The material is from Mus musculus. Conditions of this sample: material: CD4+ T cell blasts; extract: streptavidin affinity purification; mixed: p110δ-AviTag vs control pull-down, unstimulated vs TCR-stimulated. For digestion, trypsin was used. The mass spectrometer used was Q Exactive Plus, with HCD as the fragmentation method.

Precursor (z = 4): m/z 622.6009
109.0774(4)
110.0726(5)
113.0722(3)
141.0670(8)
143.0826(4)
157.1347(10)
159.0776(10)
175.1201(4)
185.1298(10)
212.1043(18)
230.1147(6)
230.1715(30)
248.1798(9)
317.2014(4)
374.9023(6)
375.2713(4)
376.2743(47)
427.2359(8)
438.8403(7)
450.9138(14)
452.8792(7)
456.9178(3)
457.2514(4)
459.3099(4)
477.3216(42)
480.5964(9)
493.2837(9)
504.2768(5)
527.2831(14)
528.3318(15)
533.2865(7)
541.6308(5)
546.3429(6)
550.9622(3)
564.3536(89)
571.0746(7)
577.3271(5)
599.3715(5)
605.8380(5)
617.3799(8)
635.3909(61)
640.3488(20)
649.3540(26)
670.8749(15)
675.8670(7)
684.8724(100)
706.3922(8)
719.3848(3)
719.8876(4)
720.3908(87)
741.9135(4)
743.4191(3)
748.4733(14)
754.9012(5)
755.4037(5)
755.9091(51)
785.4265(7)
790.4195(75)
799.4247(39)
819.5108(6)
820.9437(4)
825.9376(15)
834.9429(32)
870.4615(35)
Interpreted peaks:
- 141.0670: internal SA-H2O
- 143.0826: internal AA
- 157.1347: internal AL-CO
- 159.0776: internal SA
- 185.1298: internal AL
- 212.1043: internal SAA-H2O
- 230.1147: internal SAA
- 230.1715: intact tag
- 317.2014: b1
- 376.2743: y1
- 459.3099: y2-H2O
- 477.3216: y2
- 493.2837: b7^2
- 546.3429: y3-H2O
- 564.3536: y3
- 577.3271: b9^2
- 605.8380: b10^2
- 617.3799: y4-H2O
- 635.3909: y4
- 640.3488: b11-H2O^2
- 649.3540: b11^2
- 675.8670: b12-H2O^2
- 684.8724: b12^2
- 720.3908: b13^2
- 743.4191: b5-NH3
- 748.4733: y5
- 755.9091: b14^2
- 790.4195: b15-H2O^2
- 799.4247: b15^2
- 819.5108: y6
- 825.9376: b16-H2O^2
- 834.9429: b16^2
- 870.4615: b17^2
Call: [TMT6plex]-SVSTRPQPAGSAAASAALASTK[TMT6plex]
Assignment confidence: 99%
Alternatives: none
Error: -4.6 ppm; Explained intensity: 81%; Bond coverage: 15 of 21; Precursor neutral mass: 2486.374 Da; Order not fixed by the main ion series: V2-Q7, P8-A9